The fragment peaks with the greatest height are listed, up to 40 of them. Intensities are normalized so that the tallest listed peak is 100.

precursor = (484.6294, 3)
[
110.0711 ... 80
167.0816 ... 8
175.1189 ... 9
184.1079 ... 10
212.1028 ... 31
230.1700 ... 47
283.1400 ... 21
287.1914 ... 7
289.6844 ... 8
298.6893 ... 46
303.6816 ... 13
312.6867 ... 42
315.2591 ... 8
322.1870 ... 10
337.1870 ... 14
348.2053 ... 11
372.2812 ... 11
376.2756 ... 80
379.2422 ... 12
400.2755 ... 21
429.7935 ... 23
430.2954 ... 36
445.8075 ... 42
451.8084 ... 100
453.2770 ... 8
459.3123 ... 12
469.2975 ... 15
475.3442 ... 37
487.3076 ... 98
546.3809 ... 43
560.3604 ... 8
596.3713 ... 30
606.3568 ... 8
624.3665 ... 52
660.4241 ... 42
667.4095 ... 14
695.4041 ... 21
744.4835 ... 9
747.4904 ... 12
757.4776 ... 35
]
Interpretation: [TMT6plex]-GISHAPNAVK[TMT6plex]
ID confidence: confident, 99%
Mods: a TMT 6/10/11-plex tag on the N-terminus and a TMT 6/10/11-plex tag on K10; Formula: C59[13C]8H112N16[15N]2O17; Error: +0.1 ppm; Share of listed intensity explained: 70%; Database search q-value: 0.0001; From protein: Gamma-glutamyl hydrolase (Ggh, Q62867); Taxon: Rattus norvegicus; Residues whose order the peaks leave open: none
Ion assignments: 376.28 [y1], 475.34 [y2], 546.38 [y3], 660.42 [y4], 757.48 [y5], 379.24 [y5(2+)], 287.19 [b1], 400.28 [b2], 487.31 [b3], 624.37 [b4], 312.69 [b4(2+)], 695.40 [b5], 348.21 [b5(2+)], 469.30 [b3-18], 606.36 [b4-18], 303.68 [b4-18(2+)], 372.28 [a2], 459.31 [a3], 596.37 [a4], 667.41 [a5], 184.11 [int. PN-28], 212.10 [int. PN], 283.14 [int. APN], 110.07 [immonium H], 230.17 [tag ion]

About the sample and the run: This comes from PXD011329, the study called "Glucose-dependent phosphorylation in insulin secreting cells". The biological source of the sample is Rattus norvegicus. The sample: strain: INS-1E; material: cell lysate; medium: Krebs-Ringer bicarbonate HEPES buffer; multiplexed conditions: high glucose 16.7 mM and low glucose 2.5 mM at 5, 30 and 60 min. The sample was digested using trypsin. Instrument | LTQ Orbitrap Elite.